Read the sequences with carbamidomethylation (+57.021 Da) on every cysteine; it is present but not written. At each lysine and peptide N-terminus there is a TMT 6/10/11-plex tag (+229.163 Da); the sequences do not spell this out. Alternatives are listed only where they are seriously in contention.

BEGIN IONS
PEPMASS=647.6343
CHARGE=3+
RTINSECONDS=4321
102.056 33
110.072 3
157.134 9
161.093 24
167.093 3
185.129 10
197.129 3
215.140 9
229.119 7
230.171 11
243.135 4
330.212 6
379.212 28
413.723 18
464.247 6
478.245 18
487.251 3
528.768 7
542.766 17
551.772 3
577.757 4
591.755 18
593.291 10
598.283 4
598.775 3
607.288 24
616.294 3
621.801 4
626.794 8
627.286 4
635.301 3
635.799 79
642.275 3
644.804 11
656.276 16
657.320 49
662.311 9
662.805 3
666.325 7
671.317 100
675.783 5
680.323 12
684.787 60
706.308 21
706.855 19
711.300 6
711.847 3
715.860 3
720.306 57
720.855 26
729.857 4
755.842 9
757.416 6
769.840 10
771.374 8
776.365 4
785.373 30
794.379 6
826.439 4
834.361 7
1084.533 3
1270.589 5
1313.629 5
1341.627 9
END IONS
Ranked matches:
1) ANRADS(ph)EEEGAVELAA	0.99
Mods: phosphorylation on S6
Monoisotopic mass: 1939.8727 Da
Bond coverage: 8 of 15
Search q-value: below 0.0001
Fragment matches:
161.09	y2 +AA
757.42	b5
379.21	b5 2+
591.76	b8 2+ +S(ph)EE
656.28	b9 2+ +E
684.79	b10 2+ +G
720.31	b11 2+ +A
769.84	b12 2+ +V
834.36	b13 2+ +E
826.44	b6-H3PO4
413.72	b6-H3PO4 2+
478.25	b7-H3PO4 2+
1084.53	b8-H3PO4
542.77	b8-H3PO4 2+
607.29	b9-H3PO4 2+
1270.59	b10-H3PO4
635.80	b10-H3PO4 2+
675.78	b10-H2O 2+
1341.63	b11-H3PO4
671.32	b11-H3PO4 2+
711.30	b11-H2O 2+
720.86	b12-H3PO4 2+
785.37	b13-H3PO4 2+
157.13	internal LA-CO
185.13	internal LA
215.14	internal EL-CO
229.12	internal VE
243.14	internal EL
102.06	imm E
230.17	whole tag

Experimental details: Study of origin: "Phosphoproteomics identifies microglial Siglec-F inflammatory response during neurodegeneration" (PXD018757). Sample organism: Mus musculus. Sample details: method: TMT labelled, phosphopeptide enrichment, LC-MS/MS. Proteolysis was carried out with trypsin. Fragment ions were generated by HCD.